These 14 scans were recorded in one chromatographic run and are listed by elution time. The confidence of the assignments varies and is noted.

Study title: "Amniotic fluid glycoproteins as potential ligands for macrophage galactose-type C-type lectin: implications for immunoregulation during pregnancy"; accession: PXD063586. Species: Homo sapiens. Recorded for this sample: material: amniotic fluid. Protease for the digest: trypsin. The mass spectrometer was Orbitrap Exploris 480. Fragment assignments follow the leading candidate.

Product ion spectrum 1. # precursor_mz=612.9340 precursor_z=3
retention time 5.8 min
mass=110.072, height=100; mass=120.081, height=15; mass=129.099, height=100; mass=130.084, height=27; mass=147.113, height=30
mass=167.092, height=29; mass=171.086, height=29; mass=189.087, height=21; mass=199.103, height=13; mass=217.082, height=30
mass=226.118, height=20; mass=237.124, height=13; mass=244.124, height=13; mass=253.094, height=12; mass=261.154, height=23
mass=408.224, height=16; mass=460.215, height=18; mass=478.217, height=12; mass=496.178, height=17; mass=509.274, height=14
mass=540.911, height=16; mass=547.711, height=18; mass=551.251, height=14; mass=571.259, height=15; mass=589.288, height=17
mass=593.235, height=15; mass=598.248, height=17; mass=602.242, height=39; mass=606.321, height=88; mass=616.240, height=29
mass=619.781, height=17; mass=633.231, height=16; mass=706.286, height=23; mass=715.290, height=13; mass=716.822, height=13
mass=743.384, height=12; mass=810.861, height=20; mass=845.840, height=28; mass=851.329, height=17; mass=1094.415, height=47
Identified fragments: 110.072 = Imm-H | 120.081 = Imm-F | 147.113 = y1 | 189.087 = a2 | 217.082 = b2 | 253.094 = int HD | 261.154 = y2 | 408.224 = y3 | 496.178 = int HDQD | 509.274 = y4 | 540.911 = y13 3+ | 547.711 = b9 2+ | 551.251 = y9 2+ | 606.321 = y5 | 616.240 = b10 2+ | 619.781 = y10 2+ | 706.286 = b12-H2O 2+ | 715.290 = b12 2+ | 716.822 = y11 2+ | 743.384 = y6 | 810.861 = y13 2+ | 845.840 = b14 2+ | 851.329 = b7 | 1094.415 = b9
Peptide: TDTSH(cam)HDQDHPTFNK
P(correct): 80%
Alternatives: TDTSHH(cam)DQDHPTFNK [5%]

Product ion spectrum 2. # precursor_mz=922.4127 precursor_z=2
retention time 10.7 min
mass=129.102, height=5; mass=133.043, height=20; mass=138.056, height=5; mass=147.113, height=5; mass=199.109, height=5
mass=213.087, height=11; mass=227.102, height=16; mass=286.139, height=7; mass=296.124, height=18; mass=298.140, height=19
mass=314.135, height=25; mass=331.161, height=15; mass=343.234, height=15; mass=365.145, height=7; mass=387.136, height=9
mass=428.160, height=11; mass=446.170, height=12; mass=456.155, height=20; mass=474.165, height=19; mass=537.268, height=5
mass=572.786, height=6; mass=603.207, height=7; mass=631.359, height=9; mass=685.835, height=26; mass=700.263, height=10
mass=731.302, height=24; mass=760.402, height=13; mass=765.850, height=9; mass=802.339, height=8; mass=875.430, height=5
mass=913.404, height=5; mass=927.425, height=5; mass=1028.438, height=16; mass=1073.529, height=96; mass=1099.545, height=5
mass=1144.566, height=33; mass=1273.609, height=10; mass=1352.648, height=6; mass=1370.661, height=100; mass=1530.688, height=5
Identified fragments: 129.102 = y1-H2O | 133.043 = Imm-C(cam) | 147.113 = y1 | 199.109 = int PT | 213.087 = b2 | 227.102 = int PE | 286.139 = a3 | 296.124 = b3-H2O | 298.140 = int PEA | 314.135 = b3 | 343.234 = y3 | 387.136 = int C(cam)PE | 446.170 = a4 | 456.155 = b4-H2O | 474.165 = b4 | 537.268 = y9 2+ | 572.786 = y10 2+ | 603.207 = int PTDEC(cam) | 631.359 = y5 | 685.835 = y12 2+ | 700.263 = b6 | 731.302 = int PTDEC(cam)K | 760.402 = y6 | 765.850 = y13 2+ | 875.430 = y7 | 913.404 = precursor-H2O 2+ | 1073.529 = y9 | 1144.566 = y10 | 1273.609 = y11 | 1352.648 = y12-H2O | 1370.661 = y12 | 1530.688 = y13
Peptide: (+26)-EGTC(cam)PEAPTDEC(cam)KPVK
P(correct): 90%

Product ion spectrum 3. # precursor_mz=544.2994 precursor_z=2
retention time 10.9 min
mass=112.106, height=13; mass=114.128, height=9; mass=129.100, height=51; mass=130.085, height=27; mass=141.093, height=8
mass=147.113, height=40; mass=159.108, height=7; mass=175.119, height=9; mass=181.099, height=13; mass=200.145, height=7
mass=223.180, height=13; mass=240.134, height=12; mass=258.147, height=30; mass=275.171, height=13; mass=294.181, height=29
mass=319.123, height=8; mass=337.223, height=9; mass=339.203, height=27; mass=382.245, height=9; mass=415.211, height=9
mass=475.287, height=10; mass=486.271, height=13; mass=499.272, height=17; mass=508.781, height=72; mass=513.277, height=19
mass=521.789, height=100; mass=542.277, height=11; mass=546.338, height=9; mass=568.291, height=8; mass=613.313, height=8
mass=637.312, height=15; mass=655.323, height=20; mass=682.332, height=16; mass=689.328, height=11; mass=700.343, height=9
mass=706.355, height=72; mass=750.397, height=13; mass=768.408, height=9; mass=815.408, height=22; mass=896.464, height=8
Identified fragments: 130.085 = y1-NH3 | 147.113 = y1 | 258.147 = y2-NH3 | 275.171 = y2 | 475.287 = y4 | 542.277 = b4 | 613.313 = b5 | 682.332 = b6-H2O | 700.343 = b6
Peptide: (+26)-MEVRASLQK
P(correct): 90%

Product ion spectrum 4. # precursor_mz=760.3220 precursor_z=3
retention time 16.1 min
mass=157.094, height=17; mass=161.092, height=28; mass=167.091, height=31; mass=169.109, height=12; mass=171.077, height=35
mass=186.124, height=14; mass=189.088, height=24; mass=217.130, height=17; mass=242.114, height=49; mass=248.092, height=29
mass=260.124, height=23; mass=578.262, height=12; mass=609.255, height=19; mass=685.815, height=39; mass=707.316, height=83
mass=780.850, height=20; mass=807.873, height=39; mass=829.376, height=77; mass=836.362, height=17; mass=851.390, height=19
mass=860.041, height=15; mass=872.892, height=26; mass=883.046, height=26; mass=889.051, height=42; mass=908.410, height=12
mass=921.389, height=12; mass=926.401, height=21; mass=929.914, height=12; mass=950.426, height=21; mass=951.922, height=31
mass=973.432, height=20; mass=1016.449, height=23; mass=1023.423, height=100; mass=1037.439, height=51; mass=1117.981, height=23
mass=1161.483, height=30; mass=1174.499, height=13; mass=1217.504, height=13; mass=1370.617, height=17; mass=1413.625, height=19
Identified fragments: 685.815 = y12 2+ | 807.873 = y14 2+ | 851.390 = y15 2+ | 908.410 = y16 2+ | 951.922 = y17 2+ | 1016.449 = y18 2+ | 1037.439 = y9 | 1174.499 = y10 | 1370.617 = y12
Peptide: SC(cam)ESNSPFPVHPGTAE(me)C(cam)C(cam)TK
P(correct): 35%
Alternatives: something unlisted [65%]

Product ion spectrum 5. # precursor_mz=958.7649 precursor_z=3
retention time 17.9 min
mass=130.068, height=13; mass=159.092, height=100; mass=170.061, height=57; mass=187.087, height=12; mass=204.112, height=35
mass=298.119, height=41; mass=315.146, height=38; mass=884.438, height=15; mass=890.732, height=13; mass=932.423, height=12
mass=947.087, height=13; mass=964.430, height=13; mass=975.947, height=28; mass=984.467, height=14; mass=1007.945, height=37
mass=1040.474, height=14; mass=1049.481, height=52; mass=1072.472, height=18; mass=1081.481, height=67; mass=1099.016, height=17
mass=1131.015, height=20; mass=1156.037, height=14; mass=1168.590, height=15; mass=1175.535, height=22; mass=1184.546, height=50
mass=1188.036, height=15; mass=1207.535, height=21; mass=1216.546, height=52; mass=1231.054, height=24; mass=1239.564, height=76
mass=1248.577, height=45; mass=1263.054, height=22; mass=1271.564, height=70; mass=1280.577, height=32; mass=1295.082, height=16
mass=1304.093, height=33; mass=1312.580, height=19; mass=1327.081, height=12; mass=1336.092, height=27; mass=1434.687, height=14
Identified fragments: 159.092 = Imm-W | 298.119 = b2-NH3 | 315.146 = b2 | 964.430 = y15 2+ | 975.947 = y16-CH4SO 2+ | 984.467 = y7 | 1007.945 = y16 2+ | 1049.481 = y17-CH4SO 2+ | 1072.472 = y17-H2O 2+ | 1081.481 = y17 2+ | 1099.016 = y18-CH4SO 2+ | 1131.015 = y18 2+ | 1156.037 = y19-CH4SO 2+ | 1168.590 = y9 | 1184.546 = y20-CH4SO 2+ | 1188.036 = y19 2+ | 1207.535 = y20-H2O 2+ | 1216.546 = y20 2+ | 1248.577 = y21-CH4SO 2+ | 1271.564 = y21-H2O 2+ | 1280.577 = y21 2+ | 1336.092 = y22-NH3 2+ | 1434.687 = y11
Peptide: WQQGNVFSC(cam)SVM(ox)HEALH(cam)NHYTQK
P(correct): 20%
Alternatives: WQQGNVFSC(cam)SVM(ox)HEALHNH(cam)YTQK [20%]; something unlisted [60%]

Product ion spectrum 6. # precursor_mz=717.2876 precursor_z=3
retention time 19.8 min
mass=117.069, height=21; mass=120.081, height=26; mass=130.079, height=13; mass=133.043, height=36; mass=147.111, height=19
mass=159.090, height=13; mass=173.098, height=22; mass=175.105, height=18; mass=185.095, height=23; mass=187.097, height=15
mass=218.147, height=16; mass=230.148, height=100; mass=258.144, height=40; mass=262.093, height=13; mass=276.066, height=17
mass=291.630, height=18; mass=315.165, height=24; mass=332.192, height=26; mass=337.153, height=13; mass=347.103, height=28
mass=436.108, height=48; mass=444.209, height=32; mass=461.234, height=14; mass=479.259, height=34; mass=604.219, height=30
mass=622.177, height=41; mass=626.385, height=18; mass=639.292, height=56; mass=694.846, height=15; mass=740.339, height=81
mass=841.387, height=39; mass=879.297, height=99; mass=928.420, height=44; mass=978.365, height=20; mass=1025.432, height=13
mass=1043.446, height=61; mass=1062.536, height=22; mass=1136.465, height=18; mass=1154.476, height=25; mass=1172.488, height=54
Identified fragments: 120.081 = Imm-F | 133.043 = Imm-C(cam) | 147.111 = y1 | 218.147 = y2 | 230.148 = a2 | 258.144 = b2 | 276.066 = int C(cam)D | 315.165 = b3 | 332.192 = y3 | 347.103 = int GEC(cam) | 444.209 = b4 | 479.259 = y4 | 639.292 = y5 | 740.339 = y6 | 841.387 = y7 | 879.297 = b7 | 928.420 = y8 | 978.365 = b8 | 1025.432 = y9-H2O | 1043.446 = y9 | 1154.476 = y10-H2O | 1172.488 = y10
Peptide: (cam)-SLGEC(cam)C(cam)DVEDSTTC(cam)FNAK
P(correct): 60%
Alternatives: SLGE(cam)C(cam)C(cam)DVEDSTTC(cam)FNAK [5%]; something unlisted [35%]

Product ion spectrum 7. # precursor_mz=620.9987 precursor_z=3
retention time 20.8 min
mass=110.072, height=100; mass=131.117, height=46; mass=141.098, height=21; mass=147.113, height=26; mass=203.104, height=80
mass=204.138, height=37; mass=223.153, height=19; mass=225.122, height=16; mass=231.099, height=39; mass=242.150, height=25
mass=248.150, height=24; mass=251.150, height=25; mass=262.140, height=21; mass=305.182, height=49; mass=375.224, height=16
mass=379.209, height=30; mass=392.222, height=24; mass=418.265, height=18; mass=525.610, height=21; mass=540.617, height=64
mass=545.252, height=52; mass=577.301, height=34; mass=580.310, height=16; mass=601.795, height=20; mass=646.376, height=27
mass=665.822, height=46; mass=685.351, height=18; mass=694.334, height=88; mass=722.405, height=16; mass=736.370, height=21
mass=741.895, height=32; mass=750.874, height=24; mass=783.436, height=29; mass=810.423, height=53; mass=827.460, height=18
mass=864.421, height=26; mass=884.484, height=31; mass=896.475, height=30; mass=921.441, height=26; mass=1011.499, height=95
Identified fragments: 110.072 = Imm-H | 225.122 = b2-NH3 | 242.150 = b2 | 305.182 = y2 | 379.209 = b3 | 392.222 = y6 2+ | 418.265 = y3 | 540.617 = y13 3+ | 646.376 = y5 | 665.822 = b11 2+ | 685.351 = y11 2+ | 741.895 = y12 2+ | 783.436 = y6 | 810.423 = y13 2+ | 864.421 = b7 | 884.484 = y7
Peptide: LQHLENELTHDIITK(cam)
P(correct): 75%
Alternatives: something unlisted [25%]

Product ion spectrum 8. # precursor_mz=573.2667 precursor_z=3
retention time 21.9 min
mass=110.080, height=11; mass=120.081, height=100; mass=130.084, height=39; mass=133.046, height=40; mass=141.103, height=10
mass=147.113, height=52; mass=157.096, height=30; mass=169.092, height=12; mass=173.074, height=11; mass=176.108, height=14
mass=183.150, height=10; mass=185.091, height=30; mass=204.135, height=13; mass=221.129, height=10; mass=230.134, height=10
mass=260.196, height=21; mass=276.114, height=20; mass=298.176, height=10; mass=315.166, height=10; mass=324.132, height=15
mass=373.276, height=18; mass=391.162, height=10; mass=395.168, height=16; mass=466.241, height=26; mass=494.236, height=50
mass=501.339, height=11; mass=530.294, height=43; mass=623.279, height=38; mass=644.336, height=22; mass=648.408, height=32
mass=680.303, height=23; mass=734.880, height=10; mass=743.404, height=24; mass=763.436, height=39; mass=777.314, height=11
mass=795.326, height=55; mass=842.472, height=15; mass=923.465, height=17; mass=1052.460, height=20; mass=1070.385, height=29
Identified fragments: 120.081 = Imm-F | 130.084 = y1-NH3 | 147.113 = y1 | 260.196 = y2 | 324.132 = b2 | 391.162 = int DFQ | 395.168 = b3 | 466.241 = a4 | 494.236 = b4 | 501.339 = y4 | 623.279 = b5 | 648.408 = y5 | 680.303 = b6 | 763.436 = y6 | 777.314 = b7-H2O | 795.326 = b7 | 923.465 = y7 | 1070.385 = b9
Peptide: (cam)-EHAVEGDC(cam)DFQLLK
P(correct): 50%
Alternatives: EH(cam)AVEGDC(cam)DFQLLK [20%]; something unlisted [30%]

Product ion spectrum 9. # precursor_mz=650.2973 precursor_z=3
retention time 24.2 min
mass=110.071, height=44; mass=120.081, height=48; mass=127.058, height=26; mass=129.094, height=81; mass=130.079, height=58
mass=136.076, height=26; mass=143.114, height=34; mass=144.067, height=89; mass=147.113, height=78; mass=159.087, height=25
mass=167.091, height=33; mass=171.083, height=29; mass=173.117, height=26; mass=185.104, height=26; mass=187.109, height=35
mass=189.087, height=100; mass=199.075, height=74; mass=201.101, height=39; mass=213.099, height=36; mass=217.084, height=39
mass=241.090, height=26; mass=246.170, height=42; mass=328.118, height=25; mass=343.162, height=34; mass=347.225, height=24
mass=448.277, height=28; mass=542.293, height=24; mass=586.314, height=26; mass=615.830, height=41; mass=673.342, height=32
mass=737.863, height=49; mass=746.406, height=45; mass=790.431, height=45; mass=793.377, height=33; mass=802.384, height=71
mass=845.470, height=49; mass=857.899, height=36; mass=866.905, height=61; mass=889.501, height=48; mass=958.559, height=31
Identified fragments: 110.071 = Imm-H | 120.081 = Imm-F | 147.113 = y1 | 189.087 = a2 | 217.084 = b2 | 328.118 = b3-H2O | 343.162 = int VDQ | 448.277 = y4 | 542.293 = y9 2+ | 615.830 = y10 2+ | 673.342 = y11 2+ | 737.863 = y12 2+ | 790.431 = y7 | 793.377 = y13-H2O 2+ | 802.384 = y13 2+ | 857.899 = y14-H2O 2+ | 866.905 = y14 2+ | 889.501 = y8
Peptide: DTEEEDFH(cam)VDQVTTVK
P(correct): 90%

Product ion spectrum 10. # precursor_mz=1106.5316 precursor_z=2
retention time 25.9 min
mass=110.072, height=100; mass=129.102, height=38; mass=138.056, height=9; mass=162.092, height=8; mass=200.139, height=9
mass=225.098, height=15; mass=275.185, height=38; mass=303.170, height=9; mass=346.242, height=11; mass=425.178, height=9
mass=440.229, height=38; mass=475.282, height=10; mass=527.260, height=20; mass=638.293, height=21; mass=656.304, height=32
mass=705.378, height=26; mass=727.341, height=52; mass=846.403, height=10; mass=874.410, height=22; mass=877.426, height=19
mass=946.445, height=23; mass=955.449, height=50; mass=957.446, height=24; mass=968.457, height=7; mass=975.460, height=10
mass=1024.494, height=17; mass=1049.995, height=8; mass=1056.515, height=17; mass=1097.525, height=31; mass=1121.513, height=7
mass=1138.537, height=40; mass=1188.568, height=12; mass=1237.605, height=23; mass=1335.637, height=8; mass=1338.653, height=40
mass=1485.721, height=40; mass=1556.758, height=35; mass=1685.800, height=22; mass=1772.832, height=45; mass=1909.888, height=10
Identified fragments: 110.072 = Imm-H | 129.102 = y1-H2O | 200.139 = int AK | 225.098 = int HS | 303.170 = b2 | 346.242 = y3 | 425.178 = int HSEA | 440.229 = b3 | 527.260 = b4 | 638.293 = b5-H2O | 656.304 = b5 | 705.378 = y6 | 727.341 = b6 | 874.410 = b7 | 877.426 = y8 | 946.445 = y17-H2O 2+ | 955.449 = y17 2+ | 957.446 = b8-H2O | 975.460 = b8 | 1024.494 = y9 | 1056.515 = b9-H2O | 1097.525 = precursor-H2O 2+ | 1121.513 = y10-NH3 | 1138.537 = y10 | 1188.568 = b10 | 1237.605 = y11 | 1335.637 = b11 | 1338.653 = y12 | 1485.721 = y13 | 1556.758 = y14 | 1685.800 = y15 | 1772.832 = y16 | 1909.888 = y17
Peptide: (+26)-LYHSEAFTVNFGDTEEAKK
P(correct): 90%

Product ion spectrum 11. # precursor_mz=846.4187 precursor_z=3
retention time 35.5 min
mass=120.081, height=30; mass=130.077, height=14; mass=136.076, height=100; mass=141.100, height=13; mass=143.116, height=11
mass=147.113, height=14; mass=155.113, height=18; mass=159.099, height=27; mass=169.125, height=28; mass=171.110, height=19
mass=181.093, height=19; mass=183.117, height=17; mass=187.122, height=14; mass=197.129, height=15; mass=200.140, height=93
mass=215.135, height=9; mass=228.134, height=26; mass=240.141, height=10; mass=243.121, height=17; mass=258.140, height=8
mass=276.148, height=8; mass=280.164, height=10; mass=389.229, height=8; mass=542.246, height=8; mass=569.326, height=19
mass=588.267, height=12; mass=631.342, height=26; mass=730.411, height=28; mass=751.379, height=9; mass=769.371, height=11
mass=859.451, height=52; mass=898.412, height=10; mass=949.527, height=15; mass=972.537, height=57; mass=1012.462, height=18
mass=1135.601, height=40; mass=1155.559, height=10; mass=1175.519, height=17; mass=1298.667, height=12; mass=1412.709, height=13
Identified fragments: 136.076 = Imm-Y | 147.113 = y1 | 200.140 = a2 | 228.134 = b2 | 542.246 = int PTVN(deam)E | 631.342 = y5 | 730.411 = y6 | 769.371 = b7 | 859.451 = y7 | 972.537 = y8 | 1135.601 = y9 | 1155.559 = y19 2+ | 1298.667 = y10 | 1412.709 = y11
Peptide: NIPTVN(deam)ENLENYYLEVNQLEK
P(correct): 80%
Alternatives: NIPTVNEN(deam)LENYYLEVNQLEK [10%]

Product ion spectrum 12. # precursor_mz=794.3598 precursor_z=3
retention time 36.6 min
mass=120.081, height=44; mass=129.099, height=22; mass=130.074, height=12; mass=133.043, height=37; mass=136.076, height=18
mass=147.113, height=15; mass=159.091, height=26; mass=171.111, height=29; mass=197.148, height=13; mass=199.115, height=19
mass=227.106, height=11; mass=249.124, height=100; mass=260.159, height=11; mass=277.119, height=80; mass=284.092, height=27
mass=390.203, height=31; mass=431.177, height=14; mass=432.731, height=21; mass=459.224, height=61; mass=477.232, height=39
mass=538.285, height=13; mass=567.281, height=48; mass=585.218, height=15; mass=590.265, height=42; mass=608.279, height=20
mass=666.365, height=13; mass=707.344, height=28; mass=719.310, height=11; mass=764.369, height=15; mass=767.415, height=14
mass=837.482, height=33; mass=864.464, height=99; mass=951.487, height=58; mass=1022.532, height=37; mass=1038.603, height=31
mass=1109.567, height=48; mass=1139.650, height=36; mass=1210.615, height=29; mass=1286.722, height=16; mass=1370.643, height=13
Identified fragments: 120.081 = Imm-F | 133.043 = Imm-C(cam) | 136.076 = Imm-Y | 147.113 = y1 | 249.124 = a2 | 277.119 = b2 | 390.203 = b3 | 432.731 = y7 2+ | 459.224 = b4-H2O | 477.232 = b4 | 590.265 = b5-H2O | 608.279 = b5 | 666.365 = y5 | 707.344 = b6 | 764.369 = b7 | 767.415 = y6 | 864.464 = y7 | 951.487 = y8 | 1022.532 = y9 | 1109.567 = y10 | 1210.615 = y11 | 1370.643 = y12
Peptide: (+26)-SYLSMVGSC(cam)C(cam)TSASPTVC(cam)FLK
P(correct): 90%

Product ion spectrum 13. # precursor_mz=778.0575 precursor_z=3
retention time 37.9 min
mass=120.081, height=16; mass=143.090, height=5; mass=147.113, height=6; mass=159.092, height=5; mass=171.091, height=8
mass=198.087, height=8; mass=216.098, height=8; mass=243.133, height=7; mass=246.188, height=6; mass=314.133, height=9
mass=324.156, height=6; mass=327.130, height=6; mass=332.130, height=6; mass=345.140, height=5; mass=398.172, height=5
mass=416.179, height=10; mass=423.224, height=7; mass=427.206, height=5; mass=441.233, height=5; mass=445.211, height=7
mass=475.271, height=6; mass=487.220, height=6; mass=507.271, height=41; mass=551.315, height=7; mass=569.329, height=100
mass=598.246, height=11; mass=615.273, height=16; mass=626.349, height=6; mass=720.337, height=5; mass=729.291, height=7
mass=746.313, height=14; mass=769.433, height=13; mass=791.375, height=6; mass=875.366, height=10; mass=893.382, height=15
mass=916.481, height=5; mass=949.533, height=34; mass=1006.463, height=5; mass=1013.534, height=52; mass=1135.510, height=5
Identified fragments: 120.081 = Imm-F | 147.113 = y1 | 198.087 = b2-H2O | 216.098 = b2 | 243.133 = int LE | 324.156 = int PPE | 327.130 = b3-H2O | 332.130 = int PM(ox)S | 345.140 = b3 | 398.172 = b4-H2O | 416.179 = b4 | 423.224 = int PPEV | 445.211 = int IPM(ox)S | 475.271 = y9-CH4SO 2+ | 487.220 = b5 | 507.271 = y9 2+ | 551.315 = y5-H2O | 569.329 = y5 | 615.273 = b7 | 746.313 = b8 | 875.366 = b9-H2O | 893.382 = b9 | 916.481 = y8 | 949.533 = y9-CH4SO | 1006.463 = b10 | 1013.534 = y9 | 1135.510 = b11
Peptide: (cam)-GTEAAGAMFLEAIPM(ox)SIPPEVK
P(correct): 65%
Alternatives: something unlisted [35%]

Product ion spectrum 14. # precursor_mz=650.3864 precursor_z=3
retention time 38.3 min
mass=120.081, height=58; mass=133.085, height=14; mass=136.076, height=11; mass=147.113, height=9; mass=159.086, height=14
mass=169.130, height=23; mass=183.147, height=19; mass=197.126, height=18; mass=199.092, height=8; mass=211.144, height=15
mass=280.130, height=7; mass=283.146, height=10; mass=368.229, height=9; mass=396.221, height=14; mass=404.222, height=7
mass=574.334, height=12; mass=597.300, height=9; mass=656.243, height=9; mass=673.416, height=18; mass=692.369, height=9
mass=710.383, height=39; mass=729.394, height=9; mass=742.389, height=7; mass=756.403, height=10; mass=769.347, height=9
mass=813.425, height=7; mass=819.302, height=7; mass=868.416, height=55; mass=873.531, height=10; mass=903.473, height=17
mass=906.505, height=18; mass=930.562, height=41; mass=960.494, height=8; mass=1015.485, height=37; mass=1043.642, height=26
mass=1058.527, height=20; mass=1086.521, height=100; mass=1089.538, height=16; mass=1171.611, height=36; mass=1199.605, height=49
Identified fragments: 147.113 = y1 | 396.221 = int PAGGI | 404.222 = b8 2+ | 597.300 = b6 | 692.369 = b7-H2O | 710.383 = b7 | 906.505 = b9 | 930.562 = y9 | 1043.642 = y10
Peptide: EK(cam)PAGGIPVLGSLVNTVLK
P(correct): 20%
Alternatives: (cam)-EKPAGGIPVLGSLVNTVLK [10%]; E(cam)KPAGGIPVLGSLVNTVLK [5%]; something unlisted [65%]